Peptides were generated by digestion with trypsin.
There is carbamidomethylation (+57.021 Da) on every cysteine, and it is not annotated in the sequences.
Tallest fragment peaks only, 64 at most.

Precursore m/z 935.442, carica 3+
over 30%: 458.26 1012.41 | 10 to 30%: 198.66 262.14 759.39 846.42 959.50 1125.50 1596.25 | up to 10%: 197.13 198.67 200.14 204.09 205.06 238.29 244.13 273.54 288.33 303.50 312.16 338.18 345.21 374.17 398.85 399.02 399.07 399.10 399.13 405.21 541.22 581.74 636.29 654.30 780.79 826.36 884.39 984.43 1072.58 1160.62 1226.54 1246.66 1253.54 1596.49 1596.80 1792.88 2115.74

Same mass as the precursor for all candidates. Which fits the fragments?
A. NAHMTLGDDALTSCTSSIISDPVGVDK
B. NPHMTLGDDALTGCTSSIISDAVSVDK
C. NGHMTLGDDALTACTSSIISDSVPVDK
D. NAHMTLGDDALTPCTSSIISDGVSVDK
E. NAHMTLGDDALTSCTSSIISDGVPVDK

C

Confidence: confident, 99%
Interpreted peaks:
| m/z | ion |
|---|---|
| 197.13 | internal VP |
| 244.13 | y2-H2O |
| 262.14 | y2 |
| 312.16 | internal PVD |
| 458.26 | y4 |
| 541.22 | b5 |
| 636.29 | b6-H2O |
| 654.30 | b6 |
| 759.39 | y7 |
| 826.36 | b8 |
| 846.42 | y8 |
| 959.50 | y9 |
| 1012.41 | b10 |
| 1072.58 | y10 |
| 1125.50 | b11 |
| 1226.54 | b12 |
| 1246.66 | y12 |
| 1792.88 | y17 |